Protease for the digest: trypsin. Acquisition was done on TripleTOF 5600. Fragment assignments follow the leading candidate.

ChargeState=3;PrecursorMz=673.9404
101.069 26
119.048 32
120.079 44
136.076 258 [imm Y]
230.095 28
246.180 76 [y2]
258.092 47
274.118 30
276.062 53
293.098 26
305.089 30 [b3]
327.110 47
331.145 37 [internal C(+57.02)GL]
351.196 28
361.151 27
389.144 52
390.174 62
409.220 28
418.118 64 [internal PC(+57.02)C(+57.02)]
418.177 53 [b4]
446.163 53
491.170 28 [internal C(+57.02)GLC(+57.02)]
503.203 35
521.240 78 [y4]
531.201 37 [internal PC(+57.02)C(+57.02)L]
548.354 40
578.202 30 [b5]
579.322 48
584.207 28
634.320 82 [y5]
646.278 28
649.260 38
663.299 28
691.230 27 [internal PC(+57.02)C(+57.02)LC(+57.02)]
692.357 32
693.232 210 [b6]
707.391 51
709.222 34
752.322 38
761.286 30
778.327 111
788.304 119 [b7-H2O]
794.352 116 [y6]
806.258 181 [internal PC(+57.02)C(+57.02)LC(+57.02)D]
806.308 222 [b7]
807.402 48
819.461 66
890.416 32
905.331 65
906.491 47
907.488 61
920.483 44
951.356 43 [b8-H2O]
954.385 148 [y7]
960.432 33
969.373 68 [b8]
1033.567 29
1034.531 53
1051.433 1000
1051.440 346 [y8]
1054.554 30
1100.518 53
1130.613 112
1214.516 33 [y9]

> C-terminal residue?
Lysine, symbol K.

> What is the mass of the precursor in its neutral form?
2018.799 Da, from (m/z − 1.00728) × 3.

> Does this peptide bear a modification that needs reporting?
Yes, it is modified: carbamidomethylation on C2, carbamidomethylation on C5, carbamidomethylation on C10, carbamidomethylation on C11 and carbamidomethylation on C13.

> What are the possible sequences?
SC(+57.02)GLC(+57.02)DLYPC(+57.02)C(+57.02)LC(+57.02)DVK, secure, 99%

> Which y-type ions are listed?
y2, y4, y5, y6, y7, y8 and y9.

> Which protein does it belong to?
Outer dense fiber protein 1 (ODF1, Q29077), residues 64 to 79.

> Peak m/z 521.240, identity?
m/z 521.240 is assigned as y4, that is, the last 4 residues (CDVK), charge 1+.